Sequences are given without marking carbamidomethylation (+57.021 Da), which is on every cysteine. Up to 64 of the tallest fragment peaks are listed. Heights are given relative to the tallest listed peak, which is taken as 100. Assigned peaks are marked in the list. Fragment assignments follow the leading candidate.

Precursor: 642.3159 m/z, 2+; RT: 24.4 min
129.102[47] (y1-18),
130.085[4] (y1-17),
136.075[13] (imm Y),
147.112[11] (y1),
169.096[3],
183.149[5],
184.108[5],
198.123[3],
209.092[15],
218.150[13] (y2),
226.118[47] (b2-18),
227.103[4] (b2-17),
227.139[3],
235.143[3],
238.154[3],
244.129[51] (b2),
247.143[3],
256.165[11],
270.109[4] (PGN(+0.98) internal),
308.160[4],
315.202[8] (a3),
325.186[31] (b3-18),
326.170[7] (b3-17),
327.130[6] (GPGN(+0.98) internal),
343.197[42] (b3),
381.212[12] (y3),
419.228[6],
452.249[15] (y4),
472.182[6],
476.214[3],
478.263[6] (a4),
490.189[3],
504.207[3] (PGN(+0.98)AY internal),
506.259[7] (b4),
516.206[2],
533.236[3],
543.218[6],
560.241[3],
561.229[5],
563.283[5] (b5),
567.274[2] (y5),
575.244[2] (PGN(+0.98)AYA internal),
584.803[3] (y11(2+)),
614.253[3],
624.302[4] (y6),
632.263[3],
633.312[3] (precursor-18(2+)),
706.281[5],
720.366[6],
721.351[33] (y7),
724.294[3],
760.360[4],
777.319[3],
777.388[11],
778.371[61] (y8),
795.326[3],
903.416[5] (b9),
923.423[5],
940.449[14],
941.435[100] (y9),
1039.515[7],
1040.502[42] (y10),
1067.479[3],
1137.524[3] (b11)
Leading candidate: DKVYGPGN(+0.98)AYAK
Match probability: 0.99
Precursor error: -1.7 ppm | Cleavages seen: 11 of 11 | Protein match: Outer membrane protein beta-barrel domain-containing protein (Fjoh_1517, A5FJR6) | Measured neutral mass: 1282.617 Da | Order not shown by the fragments: none

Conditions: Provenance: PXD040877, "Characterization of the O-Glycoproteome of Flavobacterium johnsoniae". The sample was obtained from Flavobacterium johnsoniae UW101. Sample conditions: strain: UW101; extract: SDS-PAGE gel bands, trypsin digest. The digest was prepared with trypsin. Instrument: Orbitrap Fusion Lumos.